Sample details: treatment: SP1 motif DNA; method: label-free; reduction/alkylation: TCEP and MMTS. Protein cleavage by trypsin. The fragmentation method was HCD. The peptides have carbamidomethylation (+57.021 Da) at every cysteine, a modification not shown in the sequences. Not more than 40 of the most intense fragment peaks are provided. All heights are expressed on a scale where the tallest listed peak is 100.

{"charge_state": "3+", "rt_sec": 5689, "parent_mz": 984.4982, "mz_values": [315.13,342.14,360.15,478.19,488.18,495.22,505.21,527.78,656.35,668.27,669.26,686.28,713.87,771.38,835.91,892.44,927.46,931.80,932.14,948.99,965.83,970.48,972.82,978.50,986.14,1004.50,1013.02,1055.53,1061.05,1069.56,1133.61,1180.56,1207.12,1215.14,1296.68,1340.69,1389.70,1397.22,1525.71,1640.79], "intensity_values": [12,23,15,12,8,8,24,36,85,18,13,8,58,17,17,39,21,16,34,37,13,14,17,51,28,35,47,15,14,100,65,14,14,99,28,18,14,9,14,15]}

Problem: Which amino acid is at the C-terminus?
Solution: Arginine, written R.

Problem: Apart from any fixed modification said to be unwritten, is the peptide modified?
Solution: Nope.

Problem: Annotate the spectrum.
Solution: 527.78 [y7 2+] | 656.35 [y9 2+] | 713.87 [y10 2+] | 771.38 [y11 2+] | 835.91 [y12 2+] | 892.44 [y13 2+] | 948.99 [y14 2+] | 1013.02 [y15 2+] | 1069.56 [y16 2+] | 1133.61 [y17 2+] | 1215.14 [y18 2+] | 1296.68 [y19 2+] | 1397.22 [y21 2+] | 931.80 [y21 3+] | 360.15 [b4] | 686.28 [b6] | 927.46 [b8] | 1055.53 [b9] | 1640.79 [b14] | 1004.50 [y15-NH3 2+] | 1061.05 [y16-NH3 2+] | 342.14 [b4-H2O] | 505.21 [b5-H2O] | 668.27 [b6-H2O] | 669.26 [b6-NH3] | 978.50 [p-H2O 3+] | 932.14 [y21 3+ M+1]

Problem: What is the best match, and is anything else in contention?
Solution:
  GTNSYYKLQLLEDDKENRYWIFR, 0.99